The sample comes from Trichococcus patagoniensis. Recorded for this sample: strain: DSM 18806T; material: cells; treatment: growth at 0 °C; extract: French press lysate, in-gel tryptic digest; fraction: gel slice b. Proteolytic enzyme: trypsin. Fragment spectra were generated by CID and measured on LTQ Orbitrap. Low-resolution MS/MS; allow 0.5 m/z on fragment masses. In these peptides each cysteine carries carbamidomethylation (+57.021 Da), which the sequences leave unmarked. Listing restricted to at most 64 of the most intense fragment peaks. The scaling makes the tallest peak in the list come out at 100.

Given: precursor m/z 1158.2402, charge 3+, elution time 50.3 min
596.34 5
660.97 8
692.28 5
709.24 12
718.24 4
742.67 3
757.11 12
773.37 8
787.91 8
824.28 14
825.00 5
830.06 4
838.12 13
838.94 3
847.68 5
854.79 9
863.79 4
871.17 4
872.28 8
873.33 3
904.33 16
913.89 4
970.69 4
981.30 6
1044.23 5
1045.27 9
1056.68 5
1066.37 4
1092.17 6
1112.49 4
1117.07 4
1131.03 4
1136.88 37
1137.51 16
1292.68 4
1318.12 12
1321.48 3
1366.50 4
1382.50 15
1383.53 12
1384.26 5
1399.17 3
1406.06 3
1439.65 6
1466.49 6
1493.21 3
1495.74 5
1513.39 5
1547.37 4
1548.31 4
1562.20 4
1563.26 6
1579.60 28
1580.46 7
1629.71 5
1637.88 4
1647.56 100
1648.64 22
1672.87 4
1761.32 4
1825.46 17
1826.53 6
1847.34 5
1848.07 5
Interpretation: KADPAILEPMM[Oxidation]AVEITVPDDYLGDVMGHVSSR
Confidence: favoured
Could also be: KADPAILEPM[Oxidation]MAVEITVPDDYLGDVMGHVSSR (outside chance)
Too few site-determining ions to place the modification firmly.
From protein: Elongation factor G (fusA, A0A2T5IP98)
Fragment matches (first sequence):
y8 872.28
y10 1044.23
y13^2+ 718.24
y15 1647.56
y15^2+ 824.28
y19^2+ 1045.27
y24^2+ 1318.12
y25^2+ 1382.50
y27^2+ 1495.74
y29^2+ 1579.60
y31^2+ 1672.87
b7 709.24
b10 1066.37
b14^2+ 757.11
b16^2+ 863.79
b13-17 1366.50
b16-18^2+ 854.79
b17-18^2+ 904.33
y8 M+1 873.33
y15 M+1 1648.64